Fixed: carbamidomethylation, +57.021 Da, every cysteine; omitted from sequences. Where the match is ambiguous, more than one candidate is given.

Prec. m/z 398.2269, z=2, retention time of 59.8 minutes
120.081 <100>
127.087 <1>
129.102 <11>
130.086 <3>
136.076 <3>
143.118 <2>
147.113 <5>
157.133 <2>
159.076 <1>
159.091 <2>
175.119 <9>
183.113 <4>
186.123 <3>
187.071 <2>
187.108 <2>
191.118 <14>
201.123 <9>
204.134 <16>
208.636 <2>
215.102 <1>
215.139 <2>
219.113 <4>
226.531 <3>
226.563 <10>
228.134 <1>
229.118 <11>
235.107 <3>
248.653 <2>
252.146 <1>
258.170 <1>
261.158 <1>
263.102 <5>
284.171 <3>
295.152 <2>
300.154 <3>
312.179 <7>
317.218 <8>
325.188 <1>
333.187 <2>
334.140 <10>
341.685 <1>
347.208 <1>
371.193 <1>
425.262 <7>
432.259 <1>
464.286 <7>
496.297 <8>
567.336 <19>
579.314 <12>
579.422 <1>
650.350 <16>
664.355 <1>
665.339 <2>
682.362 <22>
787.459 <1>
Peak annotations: y1 +R at 175.12 | y2 +H at 312.18 | y3 +I at 425.26 | y4 +A at 496.30 | y4 2+ at 248.65 | y5 +A at 567.34 | y5 2+ at 284.17 | y6 +D at 682.36 | y6 2+ at 341.69 | b2 +LD at 229.12 | b3 +A at 300.15 | b4 +A at 371.19 | y2-NH3 at 295.15 | y6-H2O at 664.36 | y6-NH3 at 665.34 | a2 at 201.12
Ranked matches: {"LDAAIHR": "99%"}
Theoretical neutral mass: 794.4399 Da
Bond coverage: 6 of 6
Source protein: Flagellin (Ferpe_1849, H9UEF6)
Residues: 305-311
Organism: Fervidobacterium pennivorans
Precursor neutral mass: 794.439 Da
Specificity: one end was not made by the enzyme
Order taken from the database: none

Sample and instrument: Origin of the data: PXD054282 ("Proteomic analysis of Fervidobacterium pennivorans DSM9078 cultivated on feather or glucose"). The sample derives from Fervidobacterium pennivorans DSM 9078. Recorded for this sample: strain: DSM 9078; genome: CP003260. The proteins had been digested by trypsin. The spectra were recorded on Orbitrap Exploris 480.